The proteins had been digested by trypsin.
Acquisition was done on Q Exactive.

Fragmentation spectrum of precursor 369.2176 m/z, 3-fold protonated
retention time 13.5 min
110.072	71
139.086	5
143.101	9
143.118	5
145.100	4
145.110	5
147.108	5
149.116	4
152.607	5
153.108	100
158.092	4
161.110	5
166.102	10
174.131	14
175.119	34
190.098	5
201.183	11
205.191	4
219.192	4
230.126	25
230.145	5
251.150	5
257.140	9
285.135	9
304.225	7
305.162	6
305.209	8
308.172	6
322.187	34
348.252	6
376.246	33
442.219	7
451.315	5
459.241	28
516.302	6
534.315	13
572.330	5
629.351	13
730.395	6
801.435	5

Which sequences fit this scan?
(itraq8)-ATGLHFR - 0.99

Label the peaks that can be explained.
* 110.072 = immonium H
* 158.092 = y(1)-NH3
* 175.119 = y(1)
* 230.126 = y(3)++
* 251.150 = int LH
* 257.140 = int HF-CO
* 285.135 = int HF
* 305.162 = y(2)-NH3
* 305.209 = cleaved tag
* 308.172 = int GLH
* 322.187 = y(2)
* 348.252 = a(1)
* 376.246 = b(1)
* 442.219 = y(3)-NH3
* 459.241 = y(3)
* 516.302 = b(3)-H2O
* 534.315 = b(3)
* 572.330 = y(4)
* 629.351 = y(5)
* 730.395 = y(6)

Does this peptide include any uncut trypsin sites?
There are none.

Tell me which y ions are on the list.
y1, y2, y3, y4, y5 and y6.

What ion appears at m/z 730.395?
Ion y(6) is the peak at m/z 730.395: the last 6 residues (TGLHFR), charge 1+.